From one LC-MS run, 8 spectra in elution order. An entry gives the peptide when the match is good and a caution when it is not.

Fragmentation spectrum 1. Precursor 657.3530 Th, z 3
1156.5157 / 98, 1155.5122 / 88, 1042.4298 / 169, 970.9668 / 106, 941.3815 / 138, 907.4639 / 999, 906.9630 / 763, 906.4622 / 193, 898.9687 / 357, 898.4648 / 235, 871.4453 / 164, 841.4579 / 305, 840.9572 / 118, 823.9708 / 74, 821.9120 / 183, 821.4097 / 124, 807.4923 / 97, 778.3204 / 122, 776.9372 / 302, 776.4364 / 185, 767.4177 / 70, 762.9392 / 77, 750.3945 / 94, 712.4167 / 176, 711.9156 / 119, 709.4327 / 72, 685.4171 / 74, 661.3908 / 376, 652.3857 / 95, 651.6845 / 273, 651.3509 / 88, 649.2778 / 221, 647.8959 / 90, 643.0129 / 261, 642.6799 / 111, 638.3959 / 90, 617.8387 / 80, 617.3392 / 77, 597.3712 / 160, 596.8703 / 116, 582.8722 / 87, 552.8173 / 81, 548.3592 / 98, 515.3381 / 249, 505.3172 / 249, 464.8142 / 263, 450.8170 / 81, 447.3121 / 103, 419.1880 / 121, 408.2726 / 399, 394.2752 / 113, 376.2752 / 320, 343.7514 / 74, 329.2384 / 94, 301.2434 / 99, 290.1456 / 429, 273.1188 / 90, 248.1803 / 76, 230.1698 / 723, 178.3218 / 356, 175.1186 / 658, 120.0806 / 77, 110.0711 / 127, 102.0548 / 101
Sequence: [TMT6plex]-VK[TMT6plex]ELTYQ[Deamidated]TEEDR (99%)
Interpreted peaks:
1156.5157 / 98 = y_9+i, 1155.5122 / 88 = y_9, 1042.4298 / 169 = y_8, 970.9668 / 106 = ?, 941.3815 / 138 = y_7, 907.4639 / 999 = ?, 906.9630 / 763 = ?, 906.4622 / 193 = ?, 898.9687 / 357 = b_11²⁺+i, 898.4648 / 235 = b_11²⁺, 871.4453 / 164 = ?, 841.4579 / 305 = ?, 840.9572 / 118 = b_10²⁺, 823.9708 / 74 = ?, 821.9120 / 183 = y_11²⁺+i, 821.4097 / 124 = y_11²⁺, 807.4923 / 97 = ?, 778.3204 / 122 = y_6, 776.9372 / 302 = b_9²⁺+i, 776.4364 / 185 = b_9²⁺, 767.4177 / 70 = ?, 762.9392 / 77 = ?, 750.3945 / 94 = ?, 712.4167 / 176 = b_8²⁺+i, 711.9156 / 119 = b_8²⁺, 709.4327 / 72 = ?, 685.4171 / 74 = ?, 661.3908 / 376 = b_7²⁺, 652.3857 / 95 = b_7-H2O²⁺, 651.6845 / 273 = ?, 651.3509 / 88 = precursor-H2O³⁺, 649.2778 / 221 = y_5, 647.8959 / 90 = ?, 643.0129 / 261 = ?, 642.6799 / 111 = ?, 638.3959 / 90 = ?, 617.8387 / 80 = ?, 617.3392 / 77 = ?, 597.3712 / 160 = b_6²⁺+i, 596.8703 / 116 = b_6²⁺, 582.8722 / 87 = ?, 552.8173 / 81 = ?, 548.3592 / 98 = ?, 515.3381 / 249 = b_5²⁺, 505.3172 / 249 = ?, 464.8142 / 263 = b_4²⁺, 450.8170 / 81 = ?, 447.3121 / 103 = ?, 419.1880 / 121 = y_3, 408.2726 / 399 = b_3²⁺, 394.2752 / 113 = ?, 376.2752 / 320 = ?, 343.7514 / 74 = b_2²⁺, 329.2384 / 94 = b_1, 301.2434 / 99 = a_1, 290.1456 / 429 = y_2, 273.1188 / 90 = y_2-NH3, 248.1803 / 76 = ?, 230.1698 / 723 = cleaved tag, 178.3218 / 356 = ?, 175.1186 / 658 = y_1, 120.0806 / 77 = ?, 110.0711 / 127 = ?, 102.0548 / 101 = immonium E

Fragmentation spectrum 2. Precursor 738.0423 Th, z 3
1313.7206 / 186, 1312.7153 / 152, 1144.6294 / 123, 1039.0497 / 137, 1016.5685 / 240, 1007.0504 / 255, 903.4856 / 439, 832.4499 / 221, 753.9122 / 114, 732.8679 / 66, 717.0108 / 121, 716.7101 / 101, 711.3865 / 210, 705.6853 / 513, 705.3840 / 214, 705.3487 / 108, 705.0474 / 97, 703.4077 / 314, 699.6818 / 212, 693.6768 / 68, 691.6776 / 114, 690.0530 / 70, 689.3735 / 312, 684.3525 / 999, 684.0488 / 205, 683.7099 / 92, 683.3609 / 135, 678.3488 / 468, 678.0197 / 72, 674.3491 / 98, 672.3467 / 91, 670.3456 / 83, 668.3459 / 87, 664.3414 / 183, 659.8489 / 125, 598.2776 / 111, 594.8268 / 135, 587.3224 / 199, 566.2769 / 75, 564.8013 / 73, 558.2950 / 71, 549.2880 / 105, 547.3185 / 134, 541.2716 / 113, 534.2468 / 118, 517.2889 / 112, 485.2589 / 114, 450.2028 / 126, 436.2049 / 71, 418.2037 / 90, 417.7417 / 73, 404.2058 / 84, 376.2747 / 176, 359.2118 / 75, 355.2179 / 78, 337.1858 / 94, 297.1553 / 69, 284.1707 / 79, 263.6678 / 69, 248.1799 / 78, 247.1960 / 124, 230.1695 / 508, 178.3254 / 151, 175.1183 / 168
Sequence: [TMT6plex]-RAS[Phospho]M[Oxidation]QPAQIAEGVGITTR picked at isotope +1 (99%)
Interpreted peaks:
1313.7206 / 186 = y_13+i, 1312.7153 / 152 = y_13, 1144.6294 / 123 = y_11, 1039.0497 / 137 = ?, 1016.5685 / 240 = y_10, 1007.0504 / 255 = ?, 903.4856 / 439 = y_9, 832.4499 / 221 = y_8, 753.9122 / 114 = ?, 732.8679 / 66 = ?, 717.0108 / 121 = ?, 716.7101 / 101 = ?, 711.3865 / 210 = ?, 705.6853 / 513 = ?, 705.3840 / 214 = precursor-H3PO4³⁺+i, 705.3487 / 108 = ?, 705.0474 / 97 = precursor-H3PO4³⁺, 703.4077 / 314 = y_7, 699.6818 / 212 = ?, 693.6768 / 68 = ?, 691.6776 / 114 = ?, 690.0530 / 70 = ?, 689.3735 / 312 = ?, 684.3525 / 999 = ?, 684.0488 / 205 = ?, 683.7099 / 92 = ?, 683.3609 / 135 = ?, 678.3488 / 468 = ?, 678.0197 / 72 = ?, 674.3491 / 98 = ?, 672.3467 / 91 = ?, 670.3456 / 83 = ?, 668.3459 / 87 = ?, 664.3414 / 183 = ?, 659.8489 / 125 = ?, 598.2776 / 111 = b_8²⁺, 594.8268 / 135 = ?, 587.3224 / 199 = ?, 566.2769 / 75 = ?, 564.8013 / 73 = ?, 558.2950 / 71 = ?, 549.2880 / 105 = b_8-H3PO4²⁺, 547.3185 / 134 = y_5, 541.2716 / 113 = ?, 534.2468 / 118 = b_7²⁺, 517.2889 / 112 = ?, 485.2589 / 114 = b_7-H3PO4²⁺, 450.2028 / 126 = b_5²⁺, 436.2049 / 71 = ?, 418.2037 / 90 = ?, 417.7417 / 73 = ?, 404.2058 / 84 = ?, 376.2747 / 176 = ?, 359.2118 / 75 = ?, 355.2179 / 78 = ?, 337.1858 / 94 = b_4-H3PO4²⁺, 297.1553 / 69 = int QPA, 284.1707 / 79 = ?, 263.6678 / 69 = b_3-H3PO4²⁺, 248.1799 / 78 = ?, 247.1960 / 124 = ?, 230.1695 / 508 = cleaved tag, 178.3254 / 151 = ?, 175.1183 / 168 = y_1

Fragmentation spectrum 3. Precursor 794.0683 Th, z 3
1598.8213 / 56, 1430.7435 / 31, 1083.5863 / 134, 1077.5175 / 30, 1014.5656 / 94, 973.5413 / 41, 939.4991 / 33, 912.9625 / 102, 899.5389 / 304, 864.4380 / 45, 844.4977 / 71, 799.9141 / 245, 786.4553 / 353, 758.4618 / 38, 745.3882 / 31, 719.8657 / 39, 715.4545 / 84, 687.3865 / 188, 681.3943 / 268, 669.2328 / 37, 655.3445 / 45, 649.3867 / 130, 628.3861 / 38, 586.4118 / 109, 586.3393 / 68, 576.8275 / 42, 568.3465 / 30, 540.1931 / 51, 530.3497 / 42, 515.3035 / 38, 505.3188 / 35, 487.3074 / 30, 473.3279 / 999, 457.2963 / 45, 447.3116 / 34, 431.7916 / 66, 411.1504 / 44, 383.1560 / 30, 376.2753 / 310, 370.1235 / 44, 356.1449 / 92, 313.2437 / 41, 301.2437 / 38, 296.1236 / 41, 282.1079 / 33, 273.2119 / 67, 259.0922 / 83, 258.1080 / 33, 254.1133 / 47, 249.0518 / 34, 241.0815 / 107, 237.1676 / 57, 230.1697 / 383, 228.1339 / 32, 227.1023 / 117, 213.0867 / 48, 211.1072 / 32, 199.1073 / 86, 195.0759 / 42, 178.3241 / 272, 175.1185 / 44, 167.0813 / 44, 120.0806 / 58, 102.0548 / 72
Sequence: [TMT6plex]-VQETVIDS[Phospho]PEEEELPK[TMT6plex] (99%)
Interpreted peaks:
1598.8213 / 56 = ?, 1430.7435 / 31 = ?, 1083.5863 / 134 = b_8-H3PO4, 1077.5175 / 30 = ?, 1014.5656 / 94 = b_7, 973.5413 / 41 = y_6, 939.4991 / 33 = ?, 912.9625 / 102 = ?, 899.5389 / 304 = b_6, 864.4380 / 45 = ?, 844.4977 / 71 = y_5, 799.9141 / 245 = ?, 786.4553 / 353 = b_5, 758.4618 / 38 = a_5, 745.3882 / 31 = ?, 719.8657 / 39 = ?, 715.4545 / 84 = y_4, 687.3865 / 188 = b_4, 681.3943 / 268 = ?, 669.2328 / 37 = ?, 655.3445 / 45 = ?, 649.3867 / 130 = ?, 628.3861 / 38 = ?, 586.4118 / 109 = y_3, 586.3393 / 68 = b_3, 576.8275 / 42 = ?, 568.3465 / 30 = ?, 540.1931 / 51 = ?, 530.3497 / 42 = ?, 515.3035 / 38 = ?, 505.3188 / 35 = ?, 487.3074 / 30 = ?, 473.3279 / 999 = y_2, 457.2963 / 45 = b_2, 447.3116 / 34 = ?, 431.7916 / 66 = ?, 411.1504 / 44 = ?, 383.1560 / 30 = ?, 376.2753 / 310 = y_1, 370.1235 / 44 = ?, 356.1449 / 92 = int PEE, 313.2437 / 41 = ?, 301.2437 / 38 = a_1, 296.1236 / 41 = ?, 282.1079 / 33 = ?, 273.2119 / 67 = ?, 259.0922 / 83 = int EE, 258.1080 / 33 = int QE, 254.1133 / 47 = ?, 249.0518 / 34 = ?, 241.0815 / 107 = int EE-H2O, 237.1676 / 57 = y_2²⁺, 230.1697 / 383 = cleaved tag, 228.1339 / 32 = ?, 227.1023 / 117 = int PE, 213.0867 / 48 = ?, 211.1072 / 32 = ?, 199.1073 / 86 = int PE-CO, 195.0759 / 42 = ?, 178.3241 / 272 = ?, 175.1185 / 44 = ?, 167.0813 / 44 = ?, 120.0806 / 58 = ?, 102.0548 / 72 = immonium E

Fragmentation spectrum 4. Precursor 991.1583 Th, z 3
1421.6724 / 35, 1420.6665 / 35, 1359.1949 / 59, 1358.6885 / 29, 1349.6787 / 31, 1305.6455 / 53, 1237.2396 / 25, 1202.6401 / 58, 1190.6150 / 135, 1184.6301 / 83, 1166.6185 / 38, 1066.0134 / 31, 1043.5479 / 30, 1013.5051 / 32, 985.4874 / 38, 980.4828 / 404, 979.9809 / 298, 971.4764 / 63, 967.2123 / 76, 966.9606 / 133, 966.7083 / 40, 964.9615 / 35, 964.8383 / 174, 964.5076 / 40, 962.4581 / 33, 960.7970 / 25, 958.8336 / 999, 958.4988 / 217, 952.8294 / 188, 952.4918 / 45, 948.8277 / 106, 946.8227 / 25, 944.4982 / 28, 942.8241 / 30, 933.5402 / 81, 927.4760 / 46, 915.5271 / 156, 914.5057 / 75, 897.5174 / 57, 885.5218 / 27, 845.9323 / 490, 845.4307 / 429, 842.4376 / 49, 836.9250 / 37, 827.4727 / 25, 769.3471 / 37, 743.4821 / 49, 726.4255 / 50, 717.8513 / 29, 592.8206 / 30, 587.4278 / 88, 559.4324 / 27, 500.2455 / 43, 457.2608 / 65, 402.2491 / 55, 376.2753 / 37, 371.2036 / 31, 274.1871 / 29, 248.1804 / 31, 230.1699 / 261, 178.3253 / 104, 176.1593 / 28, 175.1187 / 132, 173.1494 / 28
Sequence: [TMT6plex]-K[TMT6plex]S[Phospho]SGDGPDLRDN[Deamidated]FESTGPLANVR (90%)
Interpreted peaks:
1421.6724 / 35 = y_13+i, 1420.6665 / 35 = y_13, 1359.1949 / 59 = ?, 1358.6885 / 29 = ?, 1349.6787 / 31 = ?, 1305.6455 / 53 = y_12, 1237.2396 / 25 = ?, 1202.6401 / 58 = ?, 1190.6150 / 135 = y_11, 1184.6301 / 83 = b_8-H3PO4, 1166.6185 / 38 = ?, 1066.0134 / 31 = y_20²⁺, 1043.5479 / 30 = y_10, 1013.5051 / 32 = b_5, 985.4874 / 38 = precursor-NH3³⁺, 980.4828 / 404 = y_18²⁺+i, 979.9809 / 298 = y_18²⁺, 971.4764 / 63 = y_18-NH3²⁺, 967.2123 / 76 = ?, 966.9606 / 133 = ?, 966.7083 / 40 = ?, 964.9615 / 35 = b_13²⁺, 964.8383 / 174 = ?, 964.5076 / 40 = ?, 962.4581 / 33 = ?, 960.7970 / 25 = ?, 958.8336 / 999 = ?, 958.4988 / 217 = precursor-H3PO4³⁺, 952.8294 / 188 = ?, 952.4918 / 45 = ?, 948.8277 / 106 = ?, 946.8227 / 25 = ?, 944.4982 / 28 = ?, 942.8241 / 30 = ?, 933.5402 / 81 = ?, 927.4760 / 46 = ?, 915.5271 / 156 = b_5-H3PO4, 914.5057 / 75 = y_9, 897.5174 / 57 = ?, 885.5218 / 27 = ?, 845.9323 / 490 = y_15²⁺+i, 845.4307 / 429 = y_15²⁺, 842.4376 / 49 = b_12-H3PO4²⁺, 836.9250 / 37 = y_15-NH3²⁺, 827.4727 / 25 = y_8, 769.3471 / 37 = ?, 743.4821 / 49 = b_3-H3PO4, 726.4255 / 50 = y_7, 717.8513 / 29 = ?, 592.8206 / 30 = b_8-H3PO4²⁺, 587.4278 / 88 = b_1, 559.4324 / 27 = a_1, 500.2455 / 43 = int DLRD, 457.2608 / 65 = ?, 402.2491 / 55 = ?, 376.2753 / 37 = ?, 371.2036 / 31 = y_3-NH3, 274.1871 / 29 = y_2, 248.1804 / 31 = ?, 230.1699 / 261 = cleaved tag, 178.3253 / 104 = ?, 176.1593 / 28 = ?, 175.1187 / 132 = y_1, 173.1494 / 28 = ?

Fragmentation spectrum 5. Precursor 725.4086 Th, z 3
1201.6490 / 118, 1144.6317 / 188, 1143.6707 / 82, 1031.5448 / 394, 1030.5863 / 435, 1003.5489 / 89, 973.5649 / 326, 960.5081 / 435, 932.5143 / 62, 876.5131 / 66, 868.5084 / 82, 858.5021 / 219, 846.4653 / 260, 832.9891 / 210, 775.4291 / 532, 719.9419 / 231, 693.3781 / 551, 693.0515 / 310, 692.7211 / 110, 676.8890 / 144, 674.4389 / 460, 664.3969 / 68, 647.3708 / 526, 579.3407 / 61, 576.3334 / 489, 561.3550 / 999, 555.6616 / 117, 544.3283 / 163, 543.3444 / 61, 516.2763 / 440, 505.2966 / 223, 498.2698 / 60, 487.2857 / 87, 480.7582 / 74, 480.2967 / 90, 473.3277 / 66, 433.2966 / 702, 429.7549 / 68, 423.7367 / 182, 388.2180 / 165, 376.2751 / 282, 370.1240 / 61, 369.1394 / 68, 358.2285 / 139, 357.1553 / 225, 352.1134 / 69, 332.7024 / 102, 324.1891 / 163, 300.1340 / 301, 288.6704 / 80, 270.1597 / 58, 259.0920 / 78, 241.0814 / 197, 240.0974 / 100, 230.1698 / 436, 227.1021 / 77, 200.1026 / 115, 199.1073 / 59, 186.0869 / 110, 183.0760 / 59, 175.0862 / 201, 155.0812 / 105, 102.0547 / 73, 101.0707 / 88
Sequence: [TMT6plex]-QFAAQANAIGPW[Oxidation]IQGK[TMT6plex] (75%)
Interpreted peaks:
1201.6490 / 118 = b_10, 1144.6317 / 188 = b_9, 1143.6707 / 82 = y_8, 1031.5448 / 394 = b_8, 1030.5863 / 435 = y_7, 1003.5489 / 89 = a_8, 973.5649 / 326 = y_6, 960.5081 / 435 = b_7, 932.5143 / 62 = a_7, 876.5131 / 66 = y_5, 868.5084 / 82 = ?, 858.5021 / 219 = ?, 846.4653 / 260 = b_6, 832.9891 / 210 = ?, 775.4291 / 532 = b_5, 719.9419 / 231 = ?, 693.3781 / 551 = ?, 693.0515 / 310 = ?, 692.7211 / 110 = ?, 676.8890 / 144 = ?, 674.4389 / 460 = y_4, 664.3969 / 68 = ?, 647.3708 / 526 = b_4, 579.3407 / 61 = ?, 576.3334 / 489 = b_3, 561.3550 / 999 = y_3, 555.6616 / 117 = ?, 544.3283 / 163 = y_3-NH3, 543.3444 / 61 = y_3-H2O, 516.2763 / 440 = ?, 505.2966 / 223 = b_2, 498.2698 / 60 = ?, 487.2857 / 87 = y_6²⁺, 480.7582 / 74 = ?, 480.2967 / 90 = ?, 473.3277 / 66 = ?, 433.2966 / 702 = y_2, 429.7549 / 68 = ?, 423.7367 / 182 = ?, 388.2180 / 165 = ?, 376.2751 / 282 = y_1, 370.1240 / 61 = ?, 369.1394 / 68 = ?, 358.2285 / 139 = b_1, 357.1553 / 225 = int GPW[Oxidation], 352.1134 / 69 = ?, 332.7024 / 102 = ?, 324.1891 / 163 = ?, 300.1340 / 301 = int PW[Oxidation], 288.6704 / 80 = ?, 270.1597 / 58 = ?, 259.0920 / 78 = ?, 241.0814 / 197 = ?, 240.0974 / 100 = ?, 230.1698 / 436 = cleaved tag, 227.1021 / 77 = ?, 200.1026 / 115 = int AQ, 199.1073 / 59 = ?, 186.0869 / 110 = int AN, 183.0760 / 59 = ?, 175.0862 / 201 = ?, 155.0812 / 105 = int GP, 102.0547 / 73 = ?, 101.0707 / 88 = immonium Q

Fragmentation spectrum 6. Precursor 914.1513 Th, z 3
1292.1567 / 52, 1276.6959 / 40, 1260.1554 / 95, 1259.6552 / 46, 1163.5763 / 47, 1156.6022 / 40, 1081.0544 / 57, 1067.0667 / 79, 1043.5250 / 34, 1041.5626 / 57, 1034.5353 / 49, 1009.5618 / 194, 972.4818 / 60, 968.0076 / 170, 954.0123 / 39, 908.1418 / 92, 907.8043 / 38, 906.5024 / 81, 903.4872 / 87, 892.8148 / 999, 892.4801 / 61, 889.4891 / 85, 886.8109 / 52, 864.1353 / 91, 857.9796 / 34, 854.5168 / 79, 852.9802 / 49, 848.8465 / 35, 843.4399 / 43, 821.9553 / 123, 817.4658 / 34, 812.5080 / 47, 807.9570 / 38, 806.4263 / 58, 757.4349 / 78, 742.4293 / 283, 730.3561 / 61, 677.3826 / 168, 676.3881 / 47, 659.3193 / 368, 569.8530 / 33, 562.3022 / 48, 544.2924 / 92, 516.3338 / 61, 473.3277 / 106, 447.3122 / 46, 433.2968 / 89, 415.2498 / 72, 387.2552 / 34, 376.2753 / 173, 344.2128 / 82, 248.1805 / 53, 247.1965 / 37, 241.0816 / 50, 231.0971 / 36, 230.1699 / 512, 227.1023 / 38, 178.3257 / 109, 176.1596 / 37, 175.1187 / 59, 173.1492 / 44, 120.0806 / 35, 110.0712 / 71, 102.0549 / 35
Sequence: [TMT6plex]-NAES[Formyl]AIEALK[TMT6plex]EYEPEM[Oxidation]GK[TMT6plex] (90%)
Interpreted peaks:
1292.1567 / 52 = ?, 1276.6959 / 40 = ?, 1260.1554 / 95 = ?, 1259.6552 / 46 = ?, 1163.5763 / 47 = y_8-CH4SO, 1156.6022 / 40 = b_9, 1081.0544 / 57 = b_15²⁺, 1067.0667 / 79 = ?, 1043.5250 / 34 = b_8, 1041.5626 / 57 = y_14²⁺, 1034.5353 / 49 = y_7-CH4SO, 1009.5618 / 194 = y_14-CH4SO²⁺, 972.4818 / 60 = b_7, 968.0076 / 170 = b_13²⁺, 954.0123 / 39 = ?, 908.1418 / 92 = precursor-H2O³⁺, 907.8043 / 38 = ?, 906.5024 / 81 = ?, 903.4872 / 87 = b_12²⁺, 892.8148 / 999 = precursor-CH4SO³⁺, 892.4801 / 61 = ?, 889.4891 / 85 = ?, 886.8109 / 52 = ?, 864.1353 / 91 = ?, 857.9796 / 34 = ?, 854.5168 / 79 = ?, 852.9802 / 49 = ?, 848.8465 / 35 = ?, 843.4399 / 43 = b_6, 821.9553 / 123 = b_11²⁺, 817.4658 / 34 = ?, 812.5080 / 47 = ?, 807.9570 / 38 = ?, 806.4263 / 58 = y_5, 757.4349 / 78 = b_10²⁺, 742.4293 / 283 = y_5-CH4SO, 730.3561 / 61 = b_5, 677.3826 / 168 = ?, 676.3881 / 47 = ?, 659.3193 / 368 = b_4, 569.8530 / 33 = ?, 562.3022 / 48 = ?, 544.2924 / 92 = b_3, 516.3338 / 61 = y_3-CH4SO, 473.3277 / 106 = ?, 447.3122 / 46 = ?, 433.2968 / 89 = y_2, 415.2498 / 72 = b_2, 387.2552 / 34 = a_2, 376.2753 / 173 = y_1, 344.2128 / 82 = b_1, 248.1805 / 53 = ?, 247.1965 / 37 = ?, 241.0816 / 50 = ?, 231.0971 / 36 = ?, 230.1699 / 512 = cleaved tag, 227.1023 / 38 = ?, 178.3257 / 109 = ?, 176.1596 / 37 = ?, 175.1187 / 59 = ?, 173.1492 / 44 = ?, 120.0806 / 35 = ?, 110.0712 / 71 = ?, 102.0549 / 35 = immonium E

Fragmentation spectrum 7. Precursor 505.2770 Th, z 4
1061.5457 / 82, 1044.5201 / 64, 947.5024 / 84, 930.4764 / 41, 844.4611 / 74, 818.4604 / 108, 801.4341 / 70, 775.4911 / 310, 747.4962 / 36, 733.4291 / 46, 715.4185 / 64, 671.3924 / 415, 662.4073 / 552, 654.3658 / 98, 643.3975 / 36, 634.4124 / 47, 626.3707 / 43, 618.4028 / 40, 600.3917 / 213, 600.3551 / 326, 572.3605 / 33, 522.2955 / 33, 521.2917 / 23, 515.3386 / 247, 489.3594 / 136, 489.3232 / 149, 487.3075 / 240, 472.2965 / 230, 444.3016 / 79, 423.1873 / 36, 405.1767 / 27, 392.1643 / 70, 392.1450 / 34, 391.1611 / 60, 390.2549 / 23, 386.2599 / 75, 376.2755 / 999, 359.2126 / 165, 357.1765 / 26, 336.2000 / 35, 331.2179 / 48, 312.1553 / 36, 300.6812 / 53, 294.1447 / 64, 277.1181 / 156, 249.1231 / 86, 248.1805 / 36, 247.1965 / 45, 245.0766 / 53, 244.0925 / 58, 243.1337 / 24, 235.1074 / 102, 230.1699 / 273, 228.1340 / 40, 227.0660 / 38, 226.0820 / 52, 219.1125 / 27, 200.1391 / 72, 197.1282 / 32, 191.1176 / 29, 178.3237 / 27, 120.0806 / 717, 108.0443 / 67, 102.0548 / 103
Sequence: not identified

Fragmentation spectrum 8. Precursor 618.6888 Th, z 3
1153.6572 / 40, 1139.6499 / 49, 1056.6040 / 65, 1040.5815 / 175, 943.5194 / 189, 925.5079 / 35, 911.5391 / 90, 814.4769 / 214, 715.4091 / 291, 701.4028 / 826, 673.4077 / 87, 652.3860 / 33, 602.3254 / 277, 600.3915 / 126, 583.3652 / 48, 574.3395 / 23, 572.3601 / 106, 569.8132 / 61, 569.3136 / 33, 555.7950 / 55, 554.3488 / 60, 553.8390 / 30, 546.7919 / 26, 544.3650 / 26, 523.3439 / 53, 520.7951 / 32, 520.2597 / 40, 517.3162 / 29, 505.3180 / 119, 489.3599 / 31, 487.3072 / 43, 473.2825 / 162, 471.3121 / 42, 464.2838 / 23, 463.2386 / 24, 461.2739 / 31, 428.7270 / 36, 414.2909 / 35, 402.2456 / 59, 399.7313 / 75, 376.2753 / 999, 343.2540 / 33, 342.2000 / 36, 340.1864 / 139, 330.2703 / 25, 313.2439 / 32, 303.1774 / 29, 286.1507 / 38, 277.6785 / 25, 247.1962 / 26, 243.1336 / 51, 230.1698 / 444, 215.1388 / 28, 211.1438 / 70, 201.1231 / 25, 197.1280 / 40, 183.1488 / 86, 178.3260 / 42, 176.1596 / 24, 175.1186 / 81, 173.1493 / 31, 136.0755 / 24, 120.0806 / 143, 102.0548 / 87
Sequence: [TMT6plex]-LAGTQ[Deamidated]PLEVLEAVQR (99%)
Interpreted peaks:
1153.6572 / 40 = y_10, 1139.6499 / 49 = b_9, 1056.6040 / 65 = y_9, 1040.5815 / 175 = b_8, 943.5194 / 189 = y_8, 925.5079 / 35 = y_8-H2O, 911.5391 / 90 = b_7, 814.4769 / 214 = y_7, 715.4091 / 291 = y_6, 701.4028 / 826 = b_5, 673.4077 / 87 = a_5, 652.3860 / 33 = ?, 602.3254 / 277 = y_5, 600.3915 / 126 = ?, 583.3652 / 48 = ?, 574.3395 / 23 = ?, 572.3601 / 106 = b_4, 569.8132 / 61 = ?, 569.3136 / 33 = ?, 555.7950 / 55 = ?, 554.3488 / 60 = b_4-H2O, 553.8390 / 30 = ?, 546.7919 / 26 = ?, 544.3650 / 26 = a_4, 523.3439 / 53 = ?, 520.7951 / 32 = ?, 520.2597 / 40 = ?, 517.3162 / 29 = ?, 505.3180 / 119 = ?, 489.3599 / 31 = ?, 487.3072 / 43 = ?, 473.2825 / 162 = y_4, 471.3121 / 42 = b_3, 464.2838 / 23 = ?, 463.2386 / 24 = ?, 461.2739 / 31 = ?, 428.7270 / 36 = ?, 414.2909 / 35 = b_2, 402.2456 / 59 = y_3, 399.7313 / 75 = ?, 376.2753 / 999 = ?, 343.2540 / 33 = b_1, 342.2000 / 36 = int LEV, 340.1864 / 139 = int Q[Deamidated]PL, 330.2703 / 25 = ?, 313.2439 / 32 = ?, 303.1774 / 29 = y_2, 286.1507 / 38 = y_2-NH3, 277.6785 / 25 = ?, 247.1962 / 26 = ?, 243.1336 / 51 = int LE, 230.1698 / 444 = cleaved tag, 215.1388 / 28 = int LE-CO, 211.1438 / 70 = int PL, 201.1231 / 25 = ?, 197.1280 / 40 = ?, 183.1488 / 86 = int PL-CO, 178.3260 / 42 = ?, 176.1596 / 24 = ?, 175.1186 / 81 = y_1, 173.1493 / 31 = ?, 136.0755 / 24 = ?, 120.0806 / 143 = ?, 102.0548 / 87 = immonium E

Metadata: The sample is from Mus musculus. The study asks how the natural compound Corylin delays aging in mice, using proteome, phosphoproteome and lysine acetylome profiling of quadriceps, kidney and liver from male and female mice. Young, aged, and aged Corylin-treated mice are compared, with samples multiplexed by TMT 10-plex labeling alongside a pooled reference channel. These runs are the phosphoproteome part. Digestion of the proteins employed trypsin. Spectra from Orbitrap Fusion Lumos.